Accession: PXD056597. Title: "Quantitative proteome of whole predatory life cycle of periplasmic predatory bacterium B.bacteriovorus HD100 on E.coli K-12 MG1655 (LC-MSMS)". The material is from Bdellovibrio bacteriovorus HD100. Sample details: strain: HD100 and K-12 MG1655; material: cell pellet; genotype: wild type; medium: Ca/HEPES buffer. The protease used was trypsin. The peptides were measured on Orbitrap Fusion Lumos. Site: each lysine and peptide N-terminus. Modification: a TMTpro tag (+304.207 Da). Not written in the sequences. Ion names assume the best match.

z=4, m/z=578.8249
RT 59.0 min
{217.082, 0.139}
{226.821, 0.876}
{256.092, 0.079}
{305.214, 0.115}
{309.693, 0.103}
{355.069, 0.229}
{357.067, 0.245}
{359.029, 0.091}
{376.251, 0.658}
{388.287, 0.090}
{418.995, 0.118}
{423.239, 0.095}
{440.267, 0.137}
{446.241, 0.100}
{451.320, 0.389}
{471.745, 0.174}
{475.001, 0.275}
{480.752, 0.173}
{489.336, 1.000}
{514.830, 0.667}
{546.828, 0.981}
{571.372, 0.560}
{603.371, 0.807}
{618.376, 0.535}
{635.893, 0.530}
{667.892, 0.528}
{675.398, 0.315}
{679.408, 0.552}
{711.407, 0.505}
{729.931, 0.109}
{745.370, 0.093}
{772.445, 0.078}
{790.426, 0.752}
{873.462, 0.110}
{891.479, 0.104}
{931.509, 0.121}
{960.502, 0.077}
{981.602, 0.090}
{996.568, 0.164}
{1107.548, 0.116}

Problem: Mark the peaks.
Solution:
- 217.082: int. DT
- 305.214: whole tag
- 376.251: b1
- 440.267: y5++
- 451.320: y1
- 489.336: b2
- 514.830: y7-CH4SO++
- 546.828: y7++
- 571.372: y8-CH4SO++
- 603.371: y8++
- 618.376: b3
- 635.893: y9-CH4SO++
- 667.892: y9++
- 675.398: b4
- 679.408: y10-CH4SO++
- 711.407: y10++
- 790.426: b5
- 873.462: b6-H2O
- 891.479: b6
- 960.502: b7-H2O
- 1107.548: b8

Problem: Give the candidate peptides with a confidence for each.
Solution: {"ALEGDTSEIGRPAIM[+15.9949]K": "99%"}

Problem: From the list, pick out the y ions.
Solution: y1, y5, y7, y8, y9 and y10.